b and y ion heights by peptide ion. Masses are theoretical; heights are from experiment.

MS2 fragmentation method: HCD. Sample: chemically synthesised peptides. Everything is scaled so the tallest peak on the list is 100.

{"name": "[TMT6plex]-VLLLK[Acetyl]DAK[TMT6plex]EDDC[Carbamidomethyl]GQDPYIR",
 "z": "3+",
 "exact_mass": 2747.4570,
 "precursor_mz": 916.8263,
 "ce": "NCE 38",
 "moz": [175.119,288.203,329.239,442.323,548.319,555.407,668.491,691.463,755.984,813.498,838.596,871.011,898.428,953.623,1008.457,1101.080,1123.484],
 "y": [16.0,2.0,23.0,18.0,100.0,15.0,6.0,2.0,1.0,3.0,3.0,3.0,3.0,6.0,4.0,5.0,2.0],
 "annotation": ["y1","y2","b1","b2","y4","b3","b4","b8²⁺","b9²⁺","b10²⁺","b5","b11²⁺","y13²⁺","b6","y8","b15²⁺","y9"]}

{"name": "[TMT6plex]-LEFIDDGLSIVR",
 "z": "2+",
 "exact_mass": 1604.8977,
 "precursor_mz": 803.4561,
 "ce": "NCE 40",
 "moz": [175.119,274.187,343.254,472.297,619.365,644.409,732.449,759.436,847.476,874.463,962.503,987.547,1019.525,1132.609,1134.615,1219.641,1263.658,1431.793],
 "y": [41.0,8.0,34.0,41.0,27.0,100.0,12.0,40.0,23.0,6.0,18.0,6.0,33.0,10.0,10.0,10.0,9.0,7.0],
 "annotation": ["y1","y2","b1","b2","b3","y6","b4","y7","b5","y8","b6","y9","b7","b8","y10","b9","y11","b11"]}

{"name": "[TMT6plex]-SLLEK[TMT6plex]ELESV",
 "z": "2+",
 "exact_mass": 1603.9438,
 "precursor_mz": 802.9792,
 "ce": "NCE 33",
 "moz": [205.118,317.202,430.286,515.339,543.370,579.860,636.402,672.413,700.924,744.440,933.545,1062.588,1175.672,1288.756],
 "y": [2.0,12.0,15.0,9.0,10.0,37.0,34.0,17.0,100.0,43.0,10.0,7.0,7.0,5.0],
 "annotation": ["y2","b1","b2","b5²⁺","b3","b6²⁺","b7²⁺","b4","b8²⁺","b9²⁺","y6","y7","y8","y9"]}

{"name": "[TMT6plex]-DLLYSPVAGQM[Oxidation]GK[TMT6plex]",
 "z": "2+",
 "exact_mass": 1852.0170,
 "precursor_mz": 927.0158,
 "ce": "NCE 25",
 "moz": [345.197,376.276,433.297,458.281,571.365,734.429,765.413,821.461,836.450,918.513,1017.582,1032.571,1088.619,1119.603,1282.666,1395.750,1508.834],
 "y": [54.5,18.2,18.2,45.5,81.8,90.9,27.3,100.0,18.2,81.8,27.3,72.7,18.2,54.5,36.4,9.1,18.2],
 "annotation": ["b1","y1","y2","b2","b3","b4","y5","b5","y6","b6","b7","y8","b8","y9","y10","y11","y12"]}